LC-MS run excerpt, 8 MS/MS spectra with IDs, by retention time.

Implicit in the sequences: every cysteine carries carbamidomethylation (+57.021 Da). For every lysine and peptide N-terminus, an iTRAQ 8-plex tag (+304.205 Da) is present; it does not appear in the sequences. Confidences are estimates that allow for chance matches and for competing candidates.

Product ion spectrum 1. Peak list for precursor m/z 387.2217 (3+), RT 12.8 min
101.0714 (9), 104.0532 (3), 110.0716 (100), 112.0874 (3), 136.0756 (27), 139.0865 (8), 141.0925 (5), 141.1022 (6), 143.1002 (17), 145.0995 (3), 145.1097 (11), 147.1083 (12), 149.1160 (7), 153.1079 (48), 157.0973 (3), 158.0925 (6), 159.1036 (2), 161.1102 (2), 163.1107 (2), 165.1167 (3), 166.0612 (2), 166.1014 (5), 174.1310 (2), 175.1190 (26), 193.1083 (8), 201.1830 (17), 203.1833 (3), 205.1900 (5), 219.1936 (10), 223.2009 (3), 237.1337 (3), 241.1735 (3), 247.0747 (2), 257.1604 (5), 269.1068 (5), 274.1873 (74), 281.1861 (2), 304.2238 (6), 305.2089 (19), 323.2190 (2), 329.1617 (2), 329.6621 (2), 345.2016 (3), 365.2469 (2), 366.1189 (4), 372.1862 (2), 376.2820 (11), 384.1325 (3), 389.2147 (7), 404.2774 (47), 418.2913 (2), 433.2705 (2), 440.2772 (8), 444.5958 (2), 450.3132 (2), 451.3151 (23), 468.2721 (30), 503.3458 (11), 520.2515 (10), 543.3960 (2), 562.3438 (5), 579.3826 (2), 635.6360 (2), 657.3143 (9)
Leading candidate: VVHMDVR
Certainty: high
Error: -4.6 ppm
Interpreted peaks:
* 110.0716 = Imm-H
* 274.1873 = y2
* 404.2774 = b1
* 175.1190 = y1
* 376.2820 = a1
* 503.3458 = b2
* 520.2515 = y4
* 657.3143 = y5
* 389.2147 = y3
* 158.0925 = y1-NH3
* 257.1604 = y2-NH3
* 269.1068 = internal HM
* 112.0874 = Imm-R-NH3
* 384.1325 = internal HMD
* 237.1337 = internal VH
* 104.0532 = Imm-M
* 247.0747 = internal MD
* 329.1617 = y5^2+
* 372.1862 = y3-NH3

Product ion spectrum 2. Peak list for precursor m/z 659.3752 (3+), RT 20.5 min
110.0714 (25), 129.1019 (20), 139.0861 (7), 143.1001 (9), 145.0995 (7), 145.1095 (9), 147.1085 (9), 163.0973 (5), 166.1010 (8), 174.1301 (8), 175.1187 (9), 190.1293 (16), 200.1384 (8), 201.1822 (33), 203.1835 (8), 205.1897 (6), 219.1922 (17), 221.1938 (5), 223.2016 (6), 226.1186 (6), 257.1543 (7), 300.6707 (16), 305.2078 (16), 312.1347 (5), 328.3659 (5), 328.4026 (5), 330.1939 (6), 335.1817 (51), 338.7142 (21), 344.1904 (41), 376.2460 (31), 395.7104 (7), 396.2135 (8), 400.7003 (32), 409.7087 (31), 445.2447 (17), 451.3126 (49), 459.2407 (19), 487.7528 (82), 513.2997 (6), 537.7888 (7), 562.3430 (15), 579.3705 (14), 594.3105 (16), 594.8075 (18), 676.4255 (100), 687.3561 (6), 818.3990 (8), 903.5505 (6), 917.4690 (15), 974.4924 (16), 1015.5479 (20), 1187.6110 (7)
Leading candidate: AHSSMVGVNLPQK
Certainty: high
Error: -4.9 ppm
Interpreted peaks:
* 676.4255 = y3
* 487.7528 = b7^2+
* 335.1817 = b4-H2O^2+
* 451.3126 = y1
* 344.1904 = b4^2+
* 400.7003 = b5-H2O^2+
* 376.2460 = b1
* 409.7087 = b5^2+
* 110.0714 = Imm-H
* 338.7142 = y3^2+
* 459.2407 = b6^2+
* 594.8075 = b9^2+ isotope
* 594.3105 = b9^2+
* 974.4924 = b7
* 300.6707 = b3^2+
* 305.2078 = whole tag
* 917.4690 = b6
* 562.3430 = y2-NH3
* 579.3705 = y2
* 818.3990 = b5
* 257.1543 = b2^2+
* 1187.6110 = b9
* 513.2997 = b2
* 903.5505 = y5
* 226.1186 = internal PQ
* 687.3561 = b4

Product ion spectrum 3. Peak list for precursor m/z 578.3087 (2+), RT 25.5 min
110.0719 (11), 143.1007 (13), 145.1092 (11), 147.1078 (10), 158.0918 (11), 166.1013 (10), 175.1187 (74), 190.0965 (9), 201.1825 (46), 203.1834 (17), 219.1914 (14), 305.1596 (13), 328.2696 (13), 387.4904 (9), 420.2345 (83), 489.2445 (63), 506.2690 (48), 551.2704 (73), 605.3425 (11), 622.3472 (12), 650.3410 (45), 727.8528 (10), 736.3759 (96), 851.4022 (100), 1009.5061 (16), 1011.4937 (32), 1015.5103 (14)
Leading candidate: DMVPSFR
Certainty: fairly high
Error: -2.8 ppm
Interpreted peaks:
* 736.3759 = y6
* 420.2345 = b1
* 175.1187 = y1
* 551.2704 = b2
* 489.2445 = y4-NH3
* 506.2690 = y4
* 650.3410 = b3
* 305.1596 = y2-NH3
* 622.3472 = a3
* 605.3425 = y5
* 158.0918 = y1-NH3

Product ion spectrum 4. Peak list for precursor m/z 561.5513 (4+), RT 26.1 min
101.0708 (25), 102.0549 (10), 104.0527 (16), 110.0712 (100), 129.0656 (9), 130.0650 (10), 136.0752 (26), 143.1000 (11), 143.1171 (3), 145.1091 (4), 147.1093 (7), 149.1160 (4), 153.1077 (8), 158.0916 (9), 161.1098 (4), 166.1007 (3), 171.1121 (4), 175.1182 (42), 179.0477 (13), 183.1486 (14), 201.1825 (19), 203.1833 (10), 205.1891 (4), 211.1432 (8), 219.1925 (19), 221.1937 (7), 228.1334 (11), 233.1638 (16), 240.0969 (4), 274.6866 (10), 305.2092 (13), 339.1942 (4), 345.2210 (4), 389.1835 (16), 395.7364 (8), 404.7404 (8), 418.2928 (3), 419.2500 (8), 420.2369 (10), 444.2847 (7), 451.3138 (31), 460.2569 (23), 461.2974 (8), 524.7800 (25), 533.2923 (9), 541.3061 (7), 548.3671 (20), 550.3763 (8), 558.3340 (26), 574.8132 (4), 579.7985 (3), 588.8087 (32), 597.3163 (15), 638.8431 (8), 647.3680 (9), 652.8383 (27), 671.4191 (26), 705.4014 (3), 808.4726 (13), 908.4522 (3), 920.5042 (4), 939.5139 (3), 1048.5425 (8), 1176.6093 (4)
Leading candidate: RSELEEQQMHLNVGLR
Certainty: high
Error: -1.5 ppm
Interpreted peaks:
* 110.0712 = Imm-H
* 175.1182 = y1
* 588.8087 = b7^2+
* 652.8383 = b8^2+
* 671.4191 = y6
* 558.3340 = y5
* 101.0708 = Imm-Q
* 524.7800 = b6^2+
* 460.2569 = b5^2+
* 104.0527 = Imm-M
* 808.4726 = y7
* 305.2092 = whole tag
* 228.1334 = internal LN
* 102.0549 = Imm-E
* 158.0916 = y1-NH3
* 1048.5425 = b6
* 395.7364 = b4^2+
* 404.7404 = y7^2+
* 541.3061 = y5-NH3
* 444.2847 = y4
* 345.2210 = y3
* 339.1942 = b3^2+
* 1176.6093 = b7
* 171.1121 = internal GL
* 939.5139 = y8
* 143.1171 = internal GL-CO
* 579.7985 = b7-H2O^2+

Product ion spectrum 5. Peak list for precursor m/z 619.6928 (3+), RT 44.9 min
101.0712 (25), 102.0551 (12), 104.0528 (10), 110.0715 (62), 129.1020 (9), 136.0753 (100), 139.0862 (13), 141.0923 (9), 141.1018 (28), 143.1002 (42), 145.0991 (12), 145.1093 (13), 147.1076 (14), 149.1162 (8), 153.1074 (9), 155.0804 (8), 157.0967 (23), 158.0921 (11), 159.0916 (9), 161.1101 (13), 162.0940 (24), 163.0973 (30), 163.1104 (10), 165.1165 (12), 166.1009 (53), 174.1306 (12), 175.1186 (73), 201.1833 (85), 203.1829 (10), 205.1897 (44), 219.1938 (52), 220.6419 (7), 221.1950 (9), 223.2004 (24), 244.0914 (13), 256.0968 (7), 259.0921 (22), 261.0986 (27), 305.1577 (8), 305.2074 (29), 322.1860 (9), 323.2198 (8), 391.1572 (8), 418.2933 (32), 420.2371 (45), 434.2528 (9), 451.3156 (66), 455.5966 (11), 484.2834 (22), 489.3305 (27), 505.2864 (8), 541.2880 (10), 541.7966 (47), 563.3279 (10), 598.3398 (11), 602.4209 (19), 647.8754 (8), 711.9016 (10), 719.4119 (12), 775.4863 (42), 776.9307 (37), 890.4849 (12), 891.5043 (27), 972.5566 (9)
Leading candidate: DKDDLVQLFR
Certainty: high
Error: -2.8 ppm
Interpreted peaks:
* 175.1186 = y1
* 541.7966 = b4^2+
* 420.2371 = b1
* 775.4863 = y6
* 101.0712 = Imm-Q
* 484.2834 = b3^2+
* 719.4119 = y9^2+
* 598.3398 = b5^2+
* 158.0921 = y1-NH3
* 563.3279 = y4
* 711.9016 = b7^2+
* 322.1860 = y2
* 647.8754 = b6^2+
* 305.1577 = y2-NH3

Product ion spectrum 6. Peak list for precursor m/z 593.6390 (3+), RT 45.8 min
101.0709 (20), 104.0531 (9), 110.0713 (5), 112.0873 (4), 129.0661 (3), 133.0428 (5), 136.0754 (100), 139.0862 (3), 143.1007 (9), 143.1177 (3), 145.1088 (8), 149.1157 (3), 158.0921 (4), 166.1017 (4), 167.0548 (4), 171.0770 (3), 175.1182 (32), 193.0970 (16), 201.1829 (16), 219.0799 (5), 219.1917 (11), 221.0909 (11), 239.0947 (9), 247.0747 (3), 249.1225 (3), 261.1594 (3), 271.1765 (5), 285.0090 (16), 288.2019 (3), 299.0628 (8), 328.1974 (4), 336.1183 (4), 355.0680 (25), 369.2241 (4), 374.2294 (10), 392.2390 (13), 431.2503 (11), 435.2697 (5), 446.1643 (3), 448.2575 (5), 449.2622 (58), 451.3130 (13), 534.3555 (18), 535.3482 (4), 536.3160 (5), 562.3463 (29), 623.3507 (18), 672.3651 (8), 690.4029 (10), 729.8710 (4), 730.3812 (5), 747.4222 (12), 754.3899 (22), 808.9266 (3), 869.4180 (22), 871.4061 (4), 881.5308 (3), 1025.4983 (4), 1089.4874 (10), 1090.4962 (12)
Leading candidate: SGLQGYDMSTFIR
Certainty: high
Error: -1.3 ppm
Interpreted peaks:
* 136.0754 = Imm-Y
* 449.2622 = b2
* 175.1182 = y1
* 562.3463 = b3
* 869.4180 = y7
* 754.3899 = y6
* 101.0709 = Imm-Q
* 534.3555 = a3
* 623.3507 = y5
* 193.0970 = internal GY-CO
* 392.2390 = b1
* 747.4222 = b5
* 1090.4962 = y9 isotope
* 221.0909 = internal GY
* 431.2503 = b2-H2O
* 1089.4874 = y9
* 690.4029 = b4
* 104.0531 = Imm-M
* 435.2697 = y3
* 219.0799 = internal MS
* 271.1765 = y2-NH3
* 536.3160 = y4
* 1025.4983 = b7
* 158.0921 = y1-NH3
* 336.1183 = internal GYD
* 112.0873 = Imm-R-NH3
* 249.1225 = internal TF
* 288.2019 = y2
* 261.1594 = internal FI
* 247.0747 = internal DM

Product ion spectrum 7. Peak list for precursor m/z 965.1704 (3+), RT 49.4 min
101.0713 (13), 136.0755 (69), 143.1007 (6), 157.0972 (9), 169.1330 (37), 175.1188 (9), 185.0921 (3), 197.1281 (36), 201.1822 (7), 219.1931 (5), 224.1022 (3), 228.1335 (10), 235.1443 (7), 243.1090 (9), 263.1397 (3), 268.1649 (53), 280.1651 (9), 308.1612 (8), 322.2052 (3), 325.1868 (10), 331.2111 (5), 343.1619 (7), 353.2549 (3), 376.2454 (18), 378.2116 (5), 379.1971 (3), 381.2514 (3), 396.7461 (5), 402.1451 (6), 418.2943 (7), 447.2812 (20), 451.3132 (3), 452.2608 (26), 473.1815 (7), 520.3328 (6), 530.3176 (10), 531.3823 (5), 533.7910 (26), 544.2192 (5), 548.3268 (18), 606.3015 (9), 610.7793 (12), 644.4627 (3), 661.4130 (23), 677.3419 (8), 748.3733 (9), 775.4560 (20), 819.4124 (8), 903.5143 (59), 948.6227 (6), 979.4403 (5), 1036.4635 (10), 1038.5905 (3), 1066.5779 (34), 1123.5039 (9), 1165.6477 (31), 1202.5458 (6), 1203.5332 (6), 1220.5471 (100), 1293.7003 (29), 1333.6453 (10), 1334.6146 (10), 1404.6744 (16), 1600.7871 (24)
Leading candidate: AATLNQYVQPVALPSGCAAAGTLCR
Certainty: high
Error: +0.0 ppm
Interpreted peaks:
* 1220.5471 = y12
* 136.0755 = Imm-Y
* 903.5143 = b6
* 268.1649 = internal PVA
* 169.1330 = internal PV-CO
* 197.1281 = internal PV
* 1066.5779 = b7
* 1165.6477 = b8
* 1293.7003 = b9
* 1600.7871 = y16
* 661.4130 = b4
* 447.2812 = b2
* 775.4560 = b5
* 548.3268 = b3
* 376.2454 = b1
* 1404.6744 = y14
* 101.0713 = Imm-Q
* 610.7793 = y12^2+
* 325.1868 = internal VQP
* 1036.4635 = y10
* 1333.6453 = y13
* 228.1335 = internal LN
* 530.3176 = b3-H2O
* 606.3015 = y5
* 1123.5039 = y11
* 243.1090 = internal NQ
* 157.0972 = internal PS-CO
* 175.1188 = y1
* 748.3733 = y7
* 677.3419 = y6
* 819.4124 = y8
* 235.1443 = internal YV-CO
* 473.1815 = internal PSGCA
* 520.3328 = a3
* 1203.5332 = y12-NH3
* 1202.5458 = y12-H2O
* 402.1451 = internal PSGC
* 979.4403 = y9
* 544.2192 = internal PSGCAA
* 263.1397 = internal YV
* 185.0921 = internal PS
* 381.2514 = internal PVAL
* 1038.5905 = a7

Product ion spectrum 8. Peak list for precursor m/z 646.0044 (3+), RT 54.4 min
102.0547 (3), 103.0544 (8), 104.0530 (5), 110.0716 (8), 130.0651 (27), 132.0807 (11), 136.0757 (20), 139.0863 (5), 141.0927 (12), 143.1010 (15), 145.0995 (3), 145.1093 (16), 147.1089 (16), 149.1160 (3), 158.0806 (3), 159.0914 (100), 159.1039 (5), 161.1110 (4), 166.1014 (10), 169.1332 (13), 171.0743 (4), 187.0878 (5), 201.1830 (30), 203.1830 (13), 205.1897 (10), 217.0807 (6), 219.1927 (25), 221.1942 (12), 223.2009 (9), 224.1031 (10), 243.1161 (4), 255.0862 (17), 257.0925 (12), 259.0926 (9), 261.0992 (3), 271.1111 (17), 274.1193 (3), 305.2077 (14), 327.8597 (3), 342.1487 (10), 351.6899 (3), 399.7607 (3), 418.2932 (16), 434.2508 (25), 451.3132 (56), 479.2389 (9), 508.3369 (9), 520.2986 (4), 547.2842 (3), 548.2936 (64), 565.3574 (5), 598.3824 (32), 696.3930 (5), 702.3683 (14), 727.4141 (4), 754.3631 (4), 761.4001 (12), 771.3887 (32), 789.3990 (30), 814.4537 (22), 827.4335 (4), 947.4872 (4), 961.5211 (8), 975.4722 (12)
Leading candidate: ENPGSWFSEFK
Certainty: high
Error: -3.8 ppm
Interpreted peaks:
* 159.0914 = Imm-W
* 548.2936 = b2
* 451.3132 = y1
* 598.3824 = y2
* 771.3887 = b5-H2O
* 789.3990 = b5
* 434.2508 = b1
* 814.4537 = y4
* 305.2077 = whole tag
* 702.3683 = b4
* 761.4001 = a5
* 975.4722 = b6
* 961.5211 = y5
* 217.0807 = internal SE
* 520.2986 = a2
* 727.4141 = y3
* 102.0547 = Imm-E

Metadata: Enzyme: trypsin. Measured on Q Exactive.